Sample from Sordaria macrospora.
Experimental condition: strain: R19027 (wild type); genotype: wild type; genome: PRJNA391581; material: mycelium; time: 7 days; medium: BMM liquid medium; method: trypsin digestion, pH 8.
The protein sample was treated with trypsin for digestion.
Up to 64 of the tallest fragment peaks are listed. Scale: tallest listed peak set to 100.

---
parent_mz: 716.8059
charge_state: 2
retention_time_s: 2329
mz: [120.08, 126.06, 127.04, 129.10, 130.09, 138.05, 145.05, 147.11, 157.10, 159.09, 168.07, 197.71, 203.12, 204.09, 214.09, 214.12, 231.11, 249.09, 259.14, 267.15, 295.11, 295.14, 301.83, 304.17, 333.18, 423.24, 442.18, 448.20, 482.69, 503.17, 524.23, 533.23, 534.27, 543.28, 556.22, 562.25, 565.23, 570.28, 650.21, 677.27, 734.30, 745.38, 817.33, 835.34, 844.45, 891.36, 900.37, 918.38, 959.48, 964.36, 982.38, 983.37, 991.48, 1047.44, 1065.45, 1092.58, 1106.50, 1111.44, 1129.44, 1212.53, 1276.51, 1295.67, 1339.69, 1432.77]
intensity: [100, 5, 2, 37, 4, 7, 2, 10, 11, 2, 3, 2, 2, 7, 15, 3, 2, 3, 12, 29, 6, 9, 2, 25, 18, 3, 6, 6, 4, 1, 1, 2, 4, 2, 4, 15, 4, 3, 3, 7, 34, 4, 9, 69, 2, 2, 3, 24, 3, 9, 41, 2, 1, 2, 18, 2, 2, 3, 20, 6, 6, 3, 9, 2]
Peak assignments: 147.11 y(1)+, 333.18 y(3)+, 448.20 y(4)+, 562.25 y(5)+, 677.27 y(6)+, 734.30 y(7)+, 835.34 y(8)+, 982.38 y(9)+, 1129.44 y(10)+, 565.23 y(10)++, 1276.51 y(11)+, 157.10 b(2)+, 304.17 b(3)+, 130.09 y(1)-NH3+, 817.33 y(8)-H2O+, 918.38 y(9)-CH4SO+, 964.36 y(9)-H2O+, 482.69 y(9)-H2O++, 1065.45 y(10)-CH4SO+, 1111.44 y(10)-H2O+, 533.23 y(10)-CH4SO++, 556.22 y(10)-H2O++, 534.27 b(5)-CH4SO+, 129.10 a(2)+, 249.09 int M[Oxidation]T, 267.15 int FF-CO, 295.11 int FM[Oxidation], 295.14 int FF, 442.18 int FFM[Oxidation], 120.08 immonium F
Ranking:
- GVFFM[Oxidation]TGDNDGEK [0.99]
Elemental formula: C61H89N15O23S
Precursor error: -0.3 ppm
Share of listed intensity explained: 81%
Cleavages seen: 10 of 12
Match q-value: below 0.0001
Protein's organism: Sordaria macrospora
Neutral mass: 1431.597 Da
Probably mixed in: GGVIM[Oxidation]DVTTPAEAR (2+, m/z 716.86): 214.12 b(3)+, 745.38 y(7)+, 844.45 y(8)+, 959.48 y(9)+